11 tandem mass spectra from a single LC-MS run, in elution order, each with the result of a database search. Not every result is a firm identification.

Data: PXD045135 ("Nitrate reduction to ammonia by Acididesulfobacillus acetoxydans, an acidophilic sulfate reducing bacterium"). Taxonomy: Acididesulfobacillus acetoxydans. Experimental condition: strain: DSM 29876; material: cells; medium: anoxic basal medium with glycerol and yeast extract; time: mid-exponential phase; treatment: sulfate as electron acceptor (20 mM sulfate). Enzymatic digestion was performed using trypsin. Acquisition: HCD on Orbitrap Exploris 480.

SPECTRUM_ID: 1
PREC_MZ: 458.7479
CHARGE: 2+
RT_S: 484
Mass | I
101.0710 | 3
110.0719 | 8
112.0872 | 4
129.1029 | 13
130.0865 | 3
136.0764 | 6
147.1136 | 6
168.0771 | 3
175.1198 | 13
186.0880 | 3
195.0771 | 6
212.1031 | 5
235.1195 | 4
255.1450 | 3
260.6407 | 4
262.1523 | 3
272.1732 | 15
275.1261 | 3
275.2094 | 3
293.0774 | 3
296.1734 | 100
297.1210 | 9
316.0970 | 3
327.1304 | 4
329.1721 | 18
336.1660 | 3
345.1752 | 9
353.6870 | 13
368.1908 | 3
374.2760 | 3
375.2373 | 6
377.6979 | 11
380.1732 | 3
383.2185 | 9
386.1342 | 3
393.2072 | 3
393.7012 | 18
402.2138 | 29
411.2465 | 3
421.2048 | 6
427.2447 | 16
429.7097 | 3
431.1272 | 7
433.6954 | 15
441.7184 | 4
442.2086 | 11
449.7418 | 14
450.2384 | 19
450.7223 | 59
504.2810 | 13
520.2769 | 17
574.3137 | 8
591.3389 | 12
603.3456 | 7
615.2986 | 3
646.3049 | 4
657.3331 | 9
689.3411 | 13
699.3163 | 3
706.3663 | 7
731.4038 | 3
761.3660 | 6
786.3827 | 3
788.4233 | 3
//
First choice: QGQVELSR
P(correct): 99%
Formula: C37H65N13O14 | Error: +4.2 ppm | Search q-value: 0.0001
Identified fragments: 175.1198 -> y1, 262.1523 -> y2, 375.2373 -> y3, 504.2810 -> y4, 603.3456 -> y5, 731.4038 -> y6, 788.4233 -> y7, 186.0880 -> b2, 168.0771 -> b2-H2O, 297.1210 -> b3-NH3, 101.0710 -> a1, 449.7418 -> precursor-H2O^2+, 450.2384 -> precursor-NH3^2+, 112.0872 -> imm. R-NH3

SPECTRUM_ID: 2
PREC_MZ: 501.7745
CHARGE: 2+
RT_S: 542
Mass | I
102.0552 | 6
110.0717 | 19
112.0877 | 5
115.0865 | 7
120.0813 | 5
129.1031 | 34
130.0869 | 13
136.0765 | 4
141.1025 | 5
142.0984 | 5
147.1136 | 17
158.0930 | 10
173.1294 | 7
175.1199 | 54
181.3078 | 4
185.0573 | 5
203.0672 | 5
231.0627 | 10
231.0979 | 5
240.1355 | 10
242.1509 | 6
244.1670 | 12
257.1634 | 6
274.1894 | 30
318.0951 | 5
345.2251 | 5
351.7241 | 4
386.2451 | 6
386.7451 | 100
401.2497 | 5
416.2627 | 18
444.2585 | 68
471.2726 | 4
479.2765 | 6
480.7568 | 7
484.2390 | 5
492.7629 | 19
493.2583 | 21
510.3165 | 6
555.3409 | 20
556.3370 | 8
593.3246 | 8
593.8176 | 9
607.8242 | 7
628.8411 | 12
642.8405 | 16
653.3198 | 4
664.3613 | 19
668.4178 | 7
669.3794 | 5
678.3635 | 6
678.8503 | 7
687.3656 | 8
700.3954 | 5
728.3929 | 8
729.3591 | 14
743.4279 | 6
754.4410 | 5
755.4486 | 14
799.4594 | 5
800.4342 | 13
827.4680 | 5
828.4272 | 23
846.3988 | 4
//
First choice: DDSLRAAVR
P(correct): 99%
Formula: C40H71N15O15 | Error: +9.0 ppm | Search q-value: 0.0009
Identified fragments: 175.1199 -> y1, 274.1894 -> y2, 345.2251 -> y3, 416.2627 -> y4, 386.7451 -> y7^2+, 444.2585 -> y8^2+, 231.0627 -> b2, 318.0951 -> b3, 729.3591 -> b7, 828.4272 -> b8, 158.0930 -> y1-NH3, 257.1634 -> y2-NH3, 555.3409 -> y5-NH3, 668.4178 -> y6-NH3, 755.4486 -> y7-NH3, 203.0672 -> a2, 800.4342 -> a8, 492.7629 -> precursor-H2O^2+, 493.2583 -> precursor-NH3^2+, 242.1509 -> internal AAV, 112.0877 -> imm. R-NH3

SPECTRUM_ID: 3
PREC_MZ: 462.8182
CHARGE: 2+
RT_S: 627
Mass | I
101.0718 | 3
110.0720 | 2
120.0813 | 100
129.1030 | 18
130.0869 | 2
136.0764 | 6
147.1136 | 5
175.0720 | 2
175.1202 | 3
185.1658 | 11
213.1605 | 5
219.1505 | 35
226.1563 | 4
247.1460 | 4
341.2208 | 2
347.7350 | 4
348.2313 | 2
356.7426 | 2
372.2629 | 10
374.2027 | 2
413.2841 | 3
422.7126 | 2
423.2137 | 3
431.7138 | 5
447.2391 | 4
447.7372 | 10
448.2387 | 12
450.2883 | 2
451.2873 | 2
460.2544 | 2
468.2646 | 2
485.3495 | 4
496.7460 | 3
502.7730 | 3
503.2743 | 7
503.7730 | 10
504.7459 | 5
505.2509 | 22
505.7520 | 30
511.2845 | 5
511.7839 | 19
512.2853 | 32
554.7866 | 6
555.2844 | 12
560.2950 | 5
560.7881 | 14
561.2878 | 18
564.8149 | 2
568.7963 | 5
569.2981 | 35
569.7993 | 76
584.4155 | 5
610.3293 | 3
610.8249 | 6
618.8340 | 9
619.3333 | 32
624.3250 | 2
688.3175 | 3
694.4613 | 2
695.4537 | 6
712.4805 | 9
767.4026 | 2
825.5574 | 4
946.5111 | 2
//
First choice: VLQVLPKK
P(correct): 90%
Formula: C44H81N11O10 | Error: +5.5 ppm | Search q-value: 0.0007
Identified fragments: 147.1136 -> y1, 372.2629 -> y3, 485.3495 -> y4, 584.4155 -> y5, 712.4805 -> y6, 356.7426 -> y6^2+, 825.5574 -> y7, 413.2841 -> y7^2+, 213.1605 -> b2, 341.2208 -> b3, 129.1030 -> y1-H2O, 130.0869 -> y1-NH3, 695.4537 -> y6-NH3, 348.2313 -> y6-NH3^2+, 185.1658 -> a2, 101.0718 -> imm. Q

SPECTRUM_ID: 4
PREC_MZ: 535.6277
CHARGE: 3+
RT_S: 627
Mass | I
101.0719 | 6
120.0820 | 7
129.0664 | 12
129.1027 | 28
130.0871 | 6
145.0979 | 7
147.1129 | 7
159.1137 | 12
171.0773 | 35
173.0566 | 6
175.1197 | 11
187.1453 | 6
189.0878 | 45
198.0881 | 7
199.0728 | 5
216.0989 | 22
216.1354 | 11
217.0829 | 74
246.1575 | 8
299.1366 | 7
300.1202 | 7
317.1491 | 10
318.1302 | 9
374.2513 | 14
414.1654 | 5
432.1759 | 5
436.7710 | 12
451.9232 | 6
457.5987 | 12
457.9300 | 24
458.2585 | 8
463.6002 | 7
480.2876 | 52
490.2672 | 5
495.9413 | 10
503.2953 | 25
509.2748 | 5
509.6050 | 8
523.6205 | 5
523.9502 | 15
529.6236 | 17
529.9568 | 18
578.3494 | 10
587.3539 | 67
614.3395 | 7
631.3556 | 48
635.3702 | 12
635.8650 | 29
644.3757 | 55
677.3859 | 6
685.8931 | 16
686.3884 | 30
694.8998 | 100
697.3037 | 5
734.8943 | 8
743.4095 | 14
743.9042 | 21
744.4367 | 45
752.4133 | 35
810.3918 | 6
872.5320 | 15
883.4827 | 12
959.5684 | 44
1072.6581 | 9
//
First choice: TDTNTLSKIQEKAR
P(correct): 99%
Formula: C66H117N21O25 | Error: +5.2 ppm | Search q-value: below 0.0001
Identified fragments: 175.1197 -> y1, 246.1575 -> y2, 374.2513 -> y3, 503.2953 -> y4, 631.3556 -> y5, 744.4367 -> y6, 872.5320 -> y7, 436.7710 -> y7^2+, 959.5684 -> y8, 480.2876 -> y8^2+, 1072.6581 -> y9, 587.3539 -> y10^2+, 644.3757 -> y11^2+, 694.8998 -> y12^2+, 463.6002 -> y12^3+, 752.4133 -> y13^2+, 217.0829 -> b2, 318.1302 -> b3, 432.1759 -> b4, 578.3494 -> y10-H2O^2+, 635.3702 -> y11-H2O^2+, 635.8650 -> y11-NH3^2+, 685.8931 -> y12-H2O^2+, 686.3884 -> y12-NH3^2+, 743.4095 -> y13-H2O^2+, 743.9042 -> y13-NH3^2+, 199.0728 -> b2-H2O, 300.1202 -> b3-H2O, 414.1654 -> b4-H2O, 189.0878 -> a2, 529.6236 -> precursor-H2O^3+, 529.9568 -> precursor-NH3^3+, 198.0881 -> internal TN-H2O, 216.0989 -> internal TN, 216.1354 -> internal SK, 299.1366 -> internal TNT-H2O, 317.1491 -> internal TNT, 101.0719 -> imm. Q

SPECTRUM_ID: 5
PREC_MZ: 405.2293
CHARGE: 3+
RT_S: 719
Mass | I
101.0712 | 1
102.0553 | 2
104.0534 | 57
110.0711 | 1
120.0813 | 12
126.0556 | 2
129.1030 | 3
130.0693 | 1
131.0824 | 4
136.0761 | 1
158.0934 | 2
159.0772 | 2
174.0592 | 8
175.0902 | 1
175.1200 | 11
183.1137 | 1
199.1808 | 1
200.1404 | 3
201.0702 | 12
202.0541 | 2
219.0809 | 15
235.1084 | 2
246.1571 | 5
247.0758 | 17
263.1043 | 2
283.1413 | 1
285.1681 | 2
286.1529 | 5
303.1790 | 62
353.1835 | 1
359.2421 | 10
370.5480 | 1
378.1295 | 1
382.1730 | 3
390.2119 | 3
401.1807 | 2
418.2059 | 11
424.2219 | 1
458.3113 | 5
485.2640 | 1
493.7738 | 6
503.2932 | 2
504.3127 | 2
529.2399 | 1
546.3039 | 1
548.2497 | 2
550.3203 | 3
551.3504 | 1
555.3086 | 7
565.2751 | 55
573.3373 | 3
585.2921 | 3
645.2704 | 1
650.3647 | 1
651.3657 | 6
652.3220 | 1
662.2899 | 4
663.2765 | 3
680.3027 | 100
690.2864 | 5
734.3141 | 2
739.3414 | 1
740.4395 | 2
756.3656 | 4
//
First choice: NLRQEDVLAR
P(correct): 90%
Formula: C50H88N18O17 | Error: +7.1 ppm | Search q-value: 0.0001
Identified fragments: 175.1200 -> y1, 246.1571 -> y2, 359.2421 -> y3, 458.3113 -> y4, 573.3373 -> y5, 493.7738 -> y8^2+, 550.3203 -> y9^2+, 756.3656 -> b6, 158.0934 -> y1-NH3, 485.2640 -> y8-NH3^2+, 739.3414 -> b6-NH3, 200.1404 -> a2, 101.0712 -> imm. Q, 102.0553 -> imm. E

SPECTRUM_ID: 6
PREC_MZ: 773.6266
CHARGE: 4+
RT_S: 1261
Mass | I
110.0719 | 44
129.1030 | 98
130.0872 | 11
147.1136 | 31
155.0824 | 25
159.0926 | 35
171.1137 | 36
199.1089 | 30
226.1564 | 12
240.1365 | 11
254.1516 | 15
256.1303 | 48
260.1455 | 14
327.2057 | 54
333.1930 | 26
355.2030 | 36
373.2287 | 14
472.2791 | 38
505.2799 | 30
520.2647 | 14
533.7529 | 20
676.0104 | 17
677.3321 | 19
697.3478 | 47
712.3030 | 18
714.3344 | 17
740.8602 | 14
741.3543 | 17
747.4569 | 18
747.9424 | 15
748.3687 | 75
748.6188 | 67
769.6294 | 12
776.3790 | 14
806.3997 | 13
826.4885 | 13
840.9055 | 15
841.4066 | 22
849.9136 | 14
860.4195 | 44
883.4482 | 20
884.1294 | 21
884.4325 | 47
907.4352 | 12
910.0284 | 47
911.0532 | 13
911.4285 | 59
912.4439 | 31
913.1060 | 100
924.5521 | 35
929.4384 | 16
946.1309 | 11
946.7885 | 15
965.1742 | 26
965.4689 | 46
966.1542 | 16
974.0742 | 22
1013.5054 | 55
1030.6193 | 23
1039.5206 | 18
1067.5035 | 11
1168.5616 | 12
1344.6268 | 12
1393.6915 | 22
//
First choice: TPGVSAGGSSQHPYTIASPGAEKYAGDTAWK
P(correct): 99%
Formula: C136H203N37O46 | Error: +2.9 ppm | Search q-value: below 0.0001
Identified fragments: 147.1136 -> y1, 333.1930 -> y2, 505.2799 -> y4, 677.3321 -> y6, 748.3687 -> y7, 911.4285 -> y8, 1039.5206 -> y9, 520.2647 -> y9^2+, 1168.5616 -> y10, 1393.6915 -> y13, 697.3478 -> y13^2+, 740.8602 -> y14^2+, 776.3790 -> y15^2+, 883.4482 -> y17^2+, 1013.5054 -> y19^2+, 676.0104 -> y19^3+, 841.4066 -> y24^3+, 860.4195 -> y25^3+, 913.1060 -> y27^3+, 946.1309 -> y28^3+, 199.1089 -> b2, 256.1303 -> b3, 355.2030 -> b4, 714.3344 -> b9, 929.4384 -> b11, 533.7529 -> b12^2+, 806.3997 -> b17^2+, 849.9136 -> b18^2+, 1344.6268 -> b28^2+, 129.1030 -> y1-H2O, 130.0872 -> y1-NH3, 840.9055 -> b18-H2O^2+, 171.1137 -> a2, 327.2057 -> a4, 155.0824 -> internal PG, 254.1516 -> internal PGV, 110.0719 -> imm. H, 159.0926 -> imm. W

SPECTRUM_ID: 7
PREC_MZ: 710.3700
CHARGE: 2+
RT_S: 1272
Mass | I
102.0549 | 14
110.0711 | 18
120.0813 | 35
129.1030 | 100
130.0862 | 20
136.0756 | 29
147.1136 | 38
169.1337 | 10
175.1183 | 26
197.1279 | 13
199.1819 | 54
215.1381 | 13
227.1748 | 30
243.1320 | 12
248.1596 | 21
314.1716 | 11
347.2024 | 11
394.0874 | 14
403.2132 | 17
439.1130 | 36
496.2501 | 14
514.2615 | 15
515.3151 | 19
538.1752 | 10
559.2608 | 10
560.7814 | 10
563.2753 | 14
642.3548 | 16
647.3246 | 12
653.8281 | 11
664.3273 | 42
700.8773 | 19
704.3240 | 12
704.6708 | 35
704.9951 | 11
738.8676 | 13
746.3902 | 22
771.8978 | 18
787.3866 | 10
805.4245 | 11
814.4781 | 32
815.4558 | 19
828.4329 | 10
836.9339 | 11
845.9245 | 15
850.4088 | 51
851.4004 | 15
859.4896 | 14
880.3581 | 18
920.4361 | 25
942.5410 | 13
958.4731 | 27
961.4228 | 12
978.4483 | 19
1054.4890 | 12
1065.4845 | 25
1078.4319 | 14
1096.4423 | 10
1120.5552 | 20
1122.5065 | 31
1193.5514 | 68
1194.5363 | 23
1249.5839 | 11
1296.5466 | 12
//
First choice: LLAGSQWTTDTAR
P(correct): 99%
Formula: C61H98N18O21 | Error: +7.1 ppm | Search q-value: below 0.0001
Identified fragments: 175.1183 -> y1, 347.2024 -> y3, 563.2753 -> y5, 664.3273 -> y6, 850.4088 -> y7, 978.4483 -> y8, 1065.4845 -> y9, 1122.5065 -> y10, 1193.5514 -> y11, 653.8281 -> y12^2+, 227.1748 -> b2, 961.4228 -> y8-NH3, 199.1819 -> a2

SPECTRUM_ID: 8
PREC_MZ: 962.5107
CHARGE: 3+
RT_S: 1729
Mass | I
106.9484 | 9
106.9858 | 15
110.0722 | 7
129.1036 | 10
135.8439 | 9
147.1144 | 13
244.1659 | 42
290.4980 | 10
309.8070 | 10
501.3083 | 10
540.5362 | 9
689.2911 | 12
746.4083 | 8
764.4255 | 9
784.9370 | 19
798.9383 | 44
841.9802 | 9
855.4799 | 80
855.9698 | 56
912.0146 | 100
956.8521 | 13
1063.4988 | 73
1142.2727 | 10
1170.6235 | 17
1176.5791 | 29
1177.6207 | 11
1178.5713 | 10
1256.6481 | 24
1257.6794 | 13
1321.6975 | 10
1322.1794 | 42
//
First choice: RLIQGGETKEYLAHLIPEGGYNAMPK
P(correct): 60%
Identified fragments: 147.1144 -> y1, 244.1659 -> y2, 1063.4988 -> y10, 1176.5791 -> y11, 855.4799 -> b8, 798.9383 -> b14^2+, 912.0146 -> b16^2+, 1321.6975 -> b24^2+, 129.1036 -> y1-H2O, 1257.6794 -> b11-H2O, 956.8521 -> precursor-NH3^3+, 110.0722 -> imm. H

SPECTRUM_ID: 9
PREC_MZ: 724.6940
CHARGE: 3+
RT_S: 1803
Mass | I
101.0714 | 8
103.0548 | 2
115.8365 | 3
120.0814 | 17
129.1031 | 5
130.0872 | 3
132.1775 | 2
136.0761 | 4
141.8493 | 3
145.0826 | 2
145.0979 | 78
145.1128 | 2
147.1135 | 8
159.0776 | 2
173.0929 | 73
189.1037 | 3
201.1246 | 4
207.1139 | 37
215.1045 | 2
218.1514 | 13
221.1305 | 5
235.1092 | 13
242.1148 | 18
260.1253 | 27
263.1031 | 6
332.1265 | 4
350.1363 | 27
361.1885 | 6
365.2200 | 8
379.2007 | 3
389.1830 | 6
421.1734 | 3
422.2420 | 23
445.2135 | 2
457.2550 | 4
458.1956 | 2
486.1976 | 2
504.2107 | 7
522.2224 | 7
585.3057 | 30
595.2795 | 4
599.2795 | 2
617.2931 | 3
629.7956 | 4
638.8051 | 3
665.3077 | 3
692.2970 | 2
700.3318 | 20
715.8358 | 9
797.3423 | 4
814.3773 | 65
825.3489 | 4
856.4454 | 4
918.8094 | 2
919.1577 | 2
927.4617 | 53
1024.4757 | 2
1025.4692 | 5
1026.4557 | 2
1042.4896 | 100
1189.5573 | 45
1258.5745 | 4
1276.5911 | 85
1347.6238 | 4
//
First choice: VNGVISMGGMGAELGQDVPQGR
P(correct): 60%
Identified fragments: 457.2550 -> y4, 585.3057 -> y11^2+, 101.0714 -> imm. Q
Likely also present: TASFDLNDYGFAK, 2+, precursor 724.84. Ions: 147.1135 -> y1, 173.0929 -> b2, 218.1514 -> y2, 260.1253 -> b3, 365.2200 -> y3, 422.2420 -> y4, 522.2224 -> b5, 700.3318 -> y6, 814.3773 -> y7, 927.4617 -> y8, 1042.4896 -> y9, 1189.5573 -> y10, 1276.5911 -> y11, 1347.6238 -> y12

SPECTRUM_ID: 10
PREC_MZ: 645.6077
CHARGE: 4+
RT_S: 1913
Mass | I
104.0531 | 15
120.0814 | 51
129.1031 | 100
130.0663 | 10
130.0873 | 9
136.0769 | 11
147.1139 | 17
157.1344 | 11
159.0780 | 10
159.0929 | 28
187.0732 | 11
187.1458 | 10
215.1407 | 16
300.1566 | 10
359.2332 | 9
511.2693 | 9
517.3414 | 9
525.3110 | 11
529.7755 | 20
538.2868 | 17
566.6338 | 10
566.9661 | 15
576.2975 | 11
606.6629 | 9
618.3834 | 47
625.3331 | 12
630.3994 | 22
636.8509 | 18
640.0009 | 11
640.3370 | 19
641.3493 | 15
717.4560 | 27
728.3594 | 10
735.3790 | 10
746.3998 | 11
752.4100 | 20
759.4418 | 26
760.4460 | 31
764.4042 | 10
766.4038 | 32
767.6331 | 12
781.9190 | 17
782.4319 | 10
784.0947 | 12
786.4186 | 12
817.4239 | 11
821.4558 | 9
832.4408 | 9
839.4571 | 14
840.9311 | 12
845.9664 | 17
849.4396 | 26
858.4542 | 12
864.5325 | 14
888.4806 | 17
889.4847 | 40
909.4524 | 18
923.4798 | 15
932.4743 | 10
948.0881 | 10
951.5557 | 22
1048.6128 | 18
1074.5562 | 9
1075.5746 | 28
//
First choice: KTPKLDELEHGPWPSFVTEIKK
P(correct): 90%
Formula: C120H187N29O34 | Error: +8.6 ppm | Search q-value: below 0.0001
Identified fragments: 147.1139 -> y1, 517.3414 -> y4, 618.3834 -> y5, 717.4560 -> y6, 359.2332 -> y6^2+, 864.5325 -> y7, 951.5557 -> y8, 1048.6128 -> y9, 784.0947 -> y20^3+, 766.4038 -> b13^2+, 511.2693 -> b13^3+, 858.4542 -> b15^2+, 129.1031 -> y1-H2O, 130.0873 -> y1-NH3, 849.4396 -> b15-H2O^2+, 923.4798 -> b16-NH3^2+, 641.3493 -> precursor-NH3^4+, 120.0814 -> imm. F, 159.0929 -> imm. W

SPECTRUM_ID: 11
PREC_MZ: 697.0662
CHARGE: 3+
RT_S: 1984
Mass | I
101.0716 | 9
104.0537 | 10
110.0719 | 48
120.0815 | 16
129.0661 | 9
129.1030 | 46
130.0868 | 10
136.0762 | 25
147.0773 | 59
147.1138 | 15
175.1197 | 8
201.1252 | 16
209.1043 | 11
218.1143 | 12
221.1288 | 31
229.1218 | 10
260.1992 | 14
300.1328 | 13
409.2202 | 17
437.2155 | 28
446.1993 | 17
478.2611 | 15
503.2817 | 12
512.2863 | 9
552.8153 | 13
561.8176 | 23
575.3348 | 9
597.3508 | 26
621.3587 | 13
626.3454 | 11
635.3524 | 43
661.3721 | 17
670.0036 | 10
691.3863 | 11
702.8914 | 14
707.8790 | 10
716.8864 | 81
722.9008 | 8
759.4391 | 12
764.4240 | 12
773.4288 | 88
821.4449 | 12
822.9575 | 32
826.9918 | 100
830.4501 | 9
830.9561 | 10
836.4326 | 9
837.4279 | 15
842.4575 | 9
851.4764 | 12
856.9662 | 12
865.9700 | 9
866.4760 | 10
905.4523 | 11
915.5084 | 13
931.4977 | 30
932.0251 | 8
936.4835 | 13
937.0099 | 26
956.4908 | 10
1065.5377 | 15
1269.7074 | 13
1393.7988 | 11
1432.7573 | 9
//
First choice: DIAHPISAAAREVIQSAVLK
P(correct): 90%
Formula: C92H157N27O28 | Error: +3.7 ppm | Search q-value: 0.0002
Identified fragments: 147.1138 -> y1, 260.1992 -> y2, 826.9918 -> y16^2+, 597.3508 -> y17^3+, 229.1218 -> b2, 437.2155 -> b4, 722.9008 -> b14^2+, 830.4501 -> b16^2+, 865.9700 -> b17^2+, 915.5084 -> b18^2+, 129.1030 -> y1-H2O, 130.0868 -> y1-NH3, 821.4449 -> b16-H2O^2+, 856.9662 -> b17-H2O^2+, 201.1252 -> a2, 409.2202 -> a4, 691.3863 -> precursor-NH3^3+, 101.0716 -> imm. Q, 110.0719 -> imm. H, 830.9561 -> b16^2+ isotope, 866.4760 -> b17^2+ isotope